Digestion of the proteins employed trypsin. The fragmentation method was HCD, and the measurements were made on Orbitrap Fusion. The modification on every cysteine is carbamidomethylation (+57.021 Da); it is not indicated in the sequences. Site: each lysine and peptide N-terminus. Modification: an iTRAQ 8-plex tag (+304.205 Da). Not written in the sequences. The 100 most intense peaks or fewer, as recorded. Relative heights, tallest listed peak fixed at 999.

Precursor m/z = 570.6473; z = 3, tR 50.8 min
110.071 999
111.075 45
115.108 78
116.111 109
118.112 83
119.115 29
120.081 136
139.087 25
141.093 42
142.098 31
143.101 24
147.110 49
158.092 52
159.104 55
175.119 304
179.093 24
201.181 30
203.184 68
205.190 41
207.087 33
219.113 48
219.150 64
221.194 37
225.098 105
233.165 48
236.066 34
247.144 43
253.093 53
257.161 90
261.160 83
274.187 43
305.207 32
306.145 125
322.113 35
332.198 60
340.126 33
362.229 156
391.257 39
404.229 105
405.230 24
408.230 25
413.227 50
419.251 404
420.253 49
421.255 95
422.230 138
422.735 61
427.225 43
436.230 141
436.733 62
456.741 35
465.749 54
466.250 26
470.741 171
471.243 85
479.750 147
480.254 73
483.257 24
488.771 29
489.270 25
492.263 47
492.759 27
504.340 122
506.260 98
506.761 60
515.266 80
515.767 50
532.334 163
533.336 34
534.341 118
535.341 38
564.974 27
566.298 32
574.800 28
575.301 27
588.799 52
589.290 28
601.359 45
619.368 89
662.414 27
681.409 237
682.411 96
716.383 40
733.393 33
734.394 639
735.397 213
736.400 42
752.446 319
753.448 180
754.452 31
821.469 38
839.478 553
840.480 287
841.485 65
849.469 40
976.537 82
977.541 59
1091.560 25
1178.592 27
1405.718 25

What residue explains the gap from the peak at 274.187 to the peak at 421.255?
The difference is 147.068, which corresponds to phenylalanine (F), residue mass 147.068.

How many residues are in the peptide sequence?
Residue count: 13.

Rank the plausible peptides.
GGISDHSAFLFVR
Match confidence: 0.99

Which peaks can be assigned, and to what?
  175.12 y1+ +R
  274.19 y2+ +V
  421.26 y3+ +F
  534.34 y4+ +L
  681.41 y5+ +F
  752.45 y6+ +A
  839.48 y7+ +S
  976.54 y8+ +H
  488.77 y8++
  1091.56 y9+ +D
  1178.59 y10+ +S
  362.23 b1+ +G
  419.25 b2+ +G
  532.33 b3+ +I
  619.37 b4+ +S
  734.39 b5+ +D
  436.23 b6++ +H
  479.75 b7++ +S
  515.27 b8++ +A
  588.80 b9++ +F
  158.09 y1-NH3+
  257.16 y2-NH3+
  404.23 y3-NH3+
  821.47 y7-H2O+
  601.36 b4-H2O+
  716.38 b5-H2O+
  427.23 b6-H2O++
  470.74 b7-H2O++
  506.26 b8-H2O++
  391.26 a2+
  504.34 a3+
  564.97 precursor-NH3+++
  207.09 HS-H2O internal
  219.11 AF internal
  219.15 FV-CO internal
  225.10 HS internal
  233.17 FL-CO internal
  247.14 FV internal
  253.09 DH internal
  261.16 FL internal
  306.15 SAF internal
  322.11 SDH-H2O internal
  332.20 AFL internal
  340.13 SDH internal
  408.23 FLF internal
  110.07 imm. H
  115.11 tag reporter
  116.11 tag reporter
  118.11 tag reporter
  119.12 tag reporter
  111.08 imm. H iso1
  405.23 y3-NH3+ iso1
  420.25 b2+ iso1
  436.73 b6++ iso1
  471.24 b7-H2O++ iso1
  480.25 b7++ iso1
  489.27 y8++ iso1
  506.76 b8-H2O++ iso1
  515.77 b8++ iso1
  533.34 b3+ iso1
  535.34 y4+ iso1
  682.41 y5+ iso1
  735.40 b5+ iso1
  736.40 b5+ iso2
  753.45 y6+ iso1
  754.45 y6+ iso2
  840.48 y7+ iso1
  841.49 y7+ iso2
  977.54 y8+ iso1

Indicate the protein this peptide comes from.
Myomesin 2 (MYOM2, A0A8D1E6J6), residues 383 to 395; the same sequence is also encoded elsewhere (other genes: 1).

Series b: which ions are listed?
b1, b2, b3, b4, b5, b6, b7, b8 and b9.

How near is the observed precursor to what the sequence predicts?
The deviation from the calculated m/z of 570.6474 is -0.2 ppm.